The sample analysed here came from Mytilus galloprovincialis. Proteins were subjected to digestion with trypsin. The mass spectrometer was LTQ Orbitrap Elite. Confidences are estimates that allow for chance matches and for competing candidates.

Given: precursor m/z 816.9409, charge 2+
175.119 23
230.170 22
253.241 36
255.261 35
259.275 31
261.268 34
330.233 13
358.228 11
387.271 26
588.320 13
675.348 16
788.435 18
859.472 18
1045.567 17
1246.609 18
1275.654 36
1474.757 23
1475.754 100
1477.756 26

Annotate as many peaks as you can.
175.12 [y1 +R] | 387.27 [y3 +VI] | 1045.57 [y10] | 1275.65 [y12 +TE] | 358.23 [b1 +[TMT6plex]-Q] | 588.32 [b3 +TE] | 675.35 [b4 +S] | 788.44 [b5 +L] | 859.47 [b6 +A] | 1246.61 [b10] | 330.23 [a1] | 230.17 [cleaved tag]

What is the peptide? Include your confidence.
1) [TMT6plex]-QTESLAQGSDVIR (confidence 99%)

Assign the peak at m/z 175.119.
You are looking at y1 at m/z 175.119, which corresponds to the last residue (R), charge 1+.